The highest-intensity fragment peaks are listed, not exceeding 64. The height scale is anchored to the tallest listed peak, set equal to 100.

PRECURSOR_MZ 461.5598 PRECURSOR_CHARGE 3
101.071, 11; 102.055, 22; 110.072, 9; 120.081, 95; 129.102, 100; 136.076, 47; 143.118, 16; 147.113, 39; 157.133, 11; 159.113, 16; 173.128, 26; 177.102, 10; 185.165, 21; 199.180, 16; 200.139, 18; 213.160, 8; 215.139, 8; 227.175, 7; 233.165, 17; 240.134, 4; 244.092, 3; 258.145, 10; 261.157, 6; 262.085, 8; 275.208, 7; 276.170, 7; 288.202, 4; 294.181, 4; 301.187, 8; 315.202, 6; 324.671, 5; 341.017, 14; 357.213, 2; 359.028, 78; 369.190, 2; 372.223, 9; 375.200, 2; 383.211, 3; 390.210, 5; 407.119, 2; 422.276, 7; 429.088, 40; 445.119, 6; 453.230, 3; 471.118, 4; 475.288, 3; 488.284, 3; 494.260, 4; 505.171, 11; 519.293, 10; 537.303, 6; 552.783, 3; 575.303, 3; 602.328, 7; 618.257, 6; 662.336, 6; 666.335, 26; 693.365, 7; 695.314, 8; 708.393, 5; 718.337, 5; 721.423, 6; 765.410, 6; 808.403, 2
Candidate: NM[+15.9949]QDLVEDFKK, almost certain
Formula: C59H95N15O21S; Calculated monoisotopic mass: 1381.6548 Da; Intensity explained: 39%; Backbone bonds with an ion: 7 of 10; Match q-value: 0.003; Precursor neutral mass: 1381.658 Da
Peak assignments:
147.11 → y1
275.21 → y2
422.28 → y3
537.30 → y4
765.41 → y6
383.21 → y6++
262.09 → b2
505.17 → b4
618.26 → b5
129.10 → y1-H2O
519.29 → y4-H2O
324.67 → y5-H2O++
552.78 → y9-NH3++
101.07 → immonium Q
102.06 → immonium E
120.08 → immonium F

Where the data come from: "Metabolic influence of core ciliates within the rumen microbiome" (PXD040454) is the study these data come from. Organism of origin: Capra hircus. Conditions of this sample: material: rumen fluid. The proteins had been digested by trypsin. What were the spectra measured on? Q Exactive HF.